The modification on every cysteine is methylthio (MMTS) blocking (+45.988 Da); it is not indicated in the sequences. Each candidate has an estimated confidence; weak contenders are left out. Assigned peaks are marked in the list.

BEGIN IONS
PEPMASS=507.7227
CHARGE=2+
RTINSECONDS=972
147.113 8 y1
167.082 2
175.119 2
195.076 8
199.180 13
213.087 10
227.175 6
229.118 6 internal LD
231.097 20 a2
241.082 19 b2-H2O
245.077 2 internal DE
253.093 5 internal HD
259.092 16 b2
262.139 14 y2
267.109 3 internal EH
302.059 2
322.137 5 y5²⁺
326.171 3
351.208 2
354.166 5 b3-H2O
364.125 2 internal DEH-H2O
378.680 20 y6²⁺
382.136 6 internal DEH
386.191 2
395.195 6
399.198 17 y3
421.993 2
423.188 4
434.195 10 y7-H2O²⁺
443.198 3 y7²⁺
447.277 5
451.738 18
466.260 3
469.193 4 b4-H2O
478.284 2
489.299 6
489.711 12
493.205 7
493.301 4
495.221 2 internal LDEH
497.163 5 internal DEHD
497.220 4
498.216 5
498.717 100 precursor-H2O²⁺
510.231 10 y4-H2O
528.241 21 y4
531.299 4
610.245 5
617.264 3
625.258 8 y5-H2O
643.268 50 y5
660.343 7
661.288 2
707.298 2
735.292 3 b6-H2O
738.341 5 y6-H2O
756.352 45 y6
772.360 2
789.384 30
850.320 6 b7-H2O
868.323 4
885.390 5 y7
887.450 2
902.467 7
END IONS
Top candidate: EELDEHDK
Confidence: secure, 99%
PTMs: none | Elemental formula: C41H63N11O19 | Calculated monoisotopic mass: 1013.4302 Da | Error: +0.7 ppm | Bonds covered: 7 of 7 | From protein: Thyroid hormone receptor-associated protein 3 (Thrap3, Q569Z6) | Location: 425-432 | Species: Mus musculus | Measured neutral mass: 1013.431 Da | Residues whose order the peaks leave open: none

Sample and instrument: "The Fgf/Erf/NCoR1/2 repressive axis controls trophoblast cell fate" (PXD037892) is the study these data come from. The sample was sourced from Mus musculus. Sample details: strain: TSGFP trophoblast stem cell line; material: trophoblast stem cells; genotype: Tbl1x-3xFlag overexpression; treatment: PD0325901; dose: 3 µM; extract: anti-FLAG co-immunoprecipitation of nuclear extract, on-bead digest; method: Orbitrap Fusion Lumos. Digestion: trypsin. Fragmentation method: HCD.